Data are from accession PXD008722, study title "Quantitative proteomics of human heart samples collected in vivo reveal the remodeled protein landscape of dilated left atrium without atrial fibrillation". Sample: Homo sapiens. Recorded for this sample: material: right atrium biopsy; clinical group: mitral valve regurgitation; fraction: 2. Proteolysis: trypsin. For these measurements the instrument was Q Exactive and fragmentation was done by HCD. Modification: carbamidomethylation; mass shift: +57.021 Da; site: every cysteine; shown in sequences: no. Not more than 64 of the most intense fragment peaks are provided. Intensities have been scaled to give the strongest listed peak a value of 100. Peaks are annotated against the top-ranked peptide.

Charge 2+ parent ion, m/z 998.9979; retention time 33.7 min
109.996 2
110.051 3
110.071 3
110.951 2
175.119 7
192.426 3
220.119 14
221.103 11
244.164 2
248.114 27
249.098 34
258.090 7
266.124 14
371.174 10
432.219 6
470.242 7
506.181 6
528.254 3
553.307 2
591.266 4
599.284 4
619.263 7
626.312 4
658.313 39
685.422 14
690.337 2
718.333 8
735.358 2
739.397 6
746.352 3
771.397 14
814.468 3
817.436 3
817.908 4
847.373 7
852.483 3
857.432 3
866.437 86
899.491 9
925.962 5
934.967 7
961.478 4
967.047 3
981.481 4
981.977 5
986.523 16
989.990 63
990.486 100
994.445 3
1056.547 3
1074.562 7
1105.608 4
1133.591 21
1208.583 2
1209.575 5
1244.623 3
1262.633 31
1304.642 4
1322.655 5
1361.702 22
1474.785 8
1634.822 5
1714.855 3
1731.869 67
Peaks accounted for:
175.12  y_1 +R
432.22  y_3 +QE
658.31  y_5 +PE
771.40  y_6 +L
899.49  y_7 +K
986.52  y_8 +S
1133.59  y_9 +F
1262.63  y_10 +E
1361.70  y_11 +V
1474.79  y_12 +L
1634.82  y_13 +C
817.91  y_13²⁺
1731.87  y_14 +P
866.44  y_14²⁺
934.97  y_15²⁺ +H
266.12  b_2 +QH
735.36  b_6
1244.62  y_10-H2O
1714.86  y_14-NH3
857.43  y_14-H2O²⁺
925.96  y_15-H2O²⁺
248.11  b_2-H2O
249.10  b_2-NH3
506.18  b_4-NH3
619.26  b_5-NH3
718.33  b_6-NH3
847.37  b_7-NH3
994.45  b_8-NH3
1208.58  b_10-H2O
1209.58  b_10-NH3
1322.66  b_11-NH3
989.99  prec-H2O²⁺
990.49  prec-NH3²⁺
258.09  internal PC
371.17  internal PCL
470.24  internal PCLV
599.28  internal PCLVE
746.35  internal PCLVEF
110.07  Imm-H
Top hit: QHPCLVEFSKLPEQER
How sure: 99%
Alternative assignments: -
Modified residues: only the fixed ones
Molecular formula: C87H137N25O27S
Theoretical neutral mass: 1995.9836 Da
Share of listed intensity explained: 85%
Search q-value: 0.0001
Source protein: Ryanodine receptor 2 (RYR2, Q92736)
Position in protein: 914-929
Protein's organism: Homo sapiens
Neutral mass: 1995.981 Da
Order not shown by the fragments: P12-E13, Q14-E15